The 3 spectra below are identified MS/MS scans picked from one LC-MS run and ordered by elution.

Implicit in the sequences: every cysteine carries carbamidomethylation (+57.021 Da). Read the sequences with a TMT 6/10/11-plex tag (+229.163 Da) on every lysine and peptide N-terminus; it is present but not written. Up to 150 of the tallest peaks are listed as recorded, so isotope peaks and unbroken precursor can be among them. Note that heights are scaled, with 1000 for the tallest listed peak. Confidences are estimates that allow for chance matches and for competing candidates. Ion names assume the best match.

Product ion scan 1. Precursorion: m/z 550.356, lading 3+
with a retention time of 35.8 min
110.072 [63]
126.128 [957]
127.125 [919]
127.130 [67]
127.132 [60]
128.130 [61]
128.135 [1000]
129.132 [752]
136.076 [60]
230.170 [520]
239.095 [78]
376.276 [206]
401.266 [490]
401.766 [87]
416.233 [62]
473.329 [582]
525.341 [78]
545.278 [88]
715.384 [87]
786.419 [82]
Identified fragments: 376.28 -> y1 +K; 473.33 -> y2 +P; 401.27 -> b3^2 +KVD; 136.08 -> immonium Y; 230.17 -> cleaved tag; 126.13 -> tag reporter; 127.13 -> tag reporter; 127.13 -> tag reporter; 127.13 -> tag reporter; 128.13 -> tag reporter; 128.14 -> tag reporter; 129.13 -> tag reporter; 401.77 -> b3^2 iso1
Top hit: KVDIYVPK
Estimated confidence: 90%

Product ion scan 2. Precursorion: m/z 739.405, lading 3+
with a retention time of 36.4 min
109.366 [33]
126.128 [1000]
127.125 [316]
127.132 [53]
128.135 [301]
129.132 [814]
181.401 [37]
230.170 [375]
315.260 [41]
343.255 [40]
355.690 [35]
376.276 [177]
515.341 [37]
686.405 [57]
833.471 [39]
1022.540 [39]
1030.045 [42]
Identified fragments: 376.28 -> y1 +K; 343.26 -> b1 +L; 515.34 -> b3 +TA; 686.41 -> b5 +GN; 833.47 -> b6 +F; 315.26 -> a1; 230.17 -> cleaved tag; 126.13 -> tag reporter; 127.13 -> tag reporter; 127.13 -> tag reporter; 128.14 -> tag reporter; 129.13 -> tag reporter
Top hit: LTAGNFYGDAEKDK
Estimated confidence: 90%

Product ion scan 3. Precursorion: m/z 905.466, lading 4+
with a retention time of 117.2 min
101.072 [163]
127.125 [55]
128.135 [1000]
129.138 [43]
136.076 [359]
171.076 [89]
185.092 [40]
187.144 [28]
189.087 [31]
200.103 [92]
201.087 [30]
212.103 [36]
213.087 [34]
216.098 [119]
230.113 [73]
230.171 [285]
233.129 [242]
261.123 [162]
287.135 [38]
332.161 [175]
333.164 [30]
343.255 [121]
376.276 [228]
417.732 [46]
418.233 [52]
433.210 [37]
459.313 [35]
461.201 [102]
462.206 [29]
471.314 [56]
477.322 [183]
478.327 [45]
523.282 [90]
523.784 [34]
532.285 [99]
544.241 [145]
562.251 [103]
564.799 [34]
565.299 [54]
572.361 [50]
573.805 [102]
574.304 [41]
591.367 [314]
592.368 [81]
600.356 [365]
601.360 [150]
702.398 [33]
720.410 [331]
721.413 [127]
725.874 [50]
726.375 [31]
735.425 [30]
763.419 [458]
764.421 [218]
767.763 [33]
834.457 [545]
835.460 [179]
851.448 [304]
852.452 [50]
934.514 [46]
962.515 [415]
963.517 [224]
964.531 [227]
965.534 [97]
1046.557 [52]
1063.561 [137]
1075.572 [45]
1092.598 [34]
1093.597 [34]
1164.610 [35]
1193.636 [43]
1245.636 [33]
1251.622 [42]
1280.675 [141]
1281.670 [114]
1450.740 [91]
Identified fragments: 376.28 -> y1 +K; 477.32 -> y2 +T; 591.37 -> y3 +N; 720.41 -> y4 +E; 851.45 -> y5 +M; 964.53 -> y6 +L; 1092.60 -> y7 +Q; 1193.64 -> y8 +T; 1280.68 -> y9 +S; 343.26 -> b1 +L; 471.31 -> b2 +Q; 600.36 -> b3 +E; 763.42 -> b4 +Y; 834.46 -> b5 +A; 962.52 -> b6 +Q; 1063.56 -> b7 +T; 1164.61 -> b8 +T; 1450.74 -> b11 +SQA; 459.31 -> y2-H2O; 702.40 -> y4-H2O; 1075.57 -> y7-NH3; 572.36 -> a3; 735.43 -> a4; 934.51 -> a6; 171.08 -> int TS-H2O; 189.09 -> int TS; 200.10 -> int AQ; 201.09 -> int AE; 212.10 -> int QT-H2O; 216.10 -> int SQ; 230.11 -> int QT; 233.13 -> int PY-CO; 261.12 -> int PY; 287.14 -> int SQA; 332.16 -> int PYA; 433.21 -> int TPYA; 461.20 -> int PYAE; 562.25 -> int PYAET; 101.07 -> immonium Q; 136.08 -> immonium Y; 230.17 -> cleaved tag; 127.13 -> tag reporter; 128.14 -> tag reporter; 129.14 -> tag reporter; 333.16 -> int PYA iso1; 462.21 -> int PYAE iso1; 478.33 -> y2 iso1; 592.37 -> y3 iso1; 601.36 -> b3 iso1; 721.41 -> y4 iso1; 764.42 -> b4 iso1; 835.46 -> b5 iso1; 852.45 -> y5 iso1; 963.52 -> b6 iso1; 965.53 -> y6 iso1; 1093.60 -> y7 iso1; 1281.67 -> y9 iso1
Top hit: LQEYAQTTSQALTPYAETISTQLMENTK
Estimated confidence: 99%

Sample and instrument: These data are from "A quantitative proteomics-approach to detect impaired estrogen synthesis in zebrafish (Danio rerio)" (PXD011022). Organism: Danio rerio. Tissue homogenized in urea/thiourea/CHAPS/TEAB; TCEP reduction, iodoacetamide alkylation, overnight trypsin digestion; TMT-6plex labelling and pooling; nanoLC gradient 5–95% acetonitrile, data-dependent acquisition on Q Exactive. Sample conditions: material: liver; time: 21 days exposure. Protease: trypsin. Measurements were performed with Q Exactive as the instrument.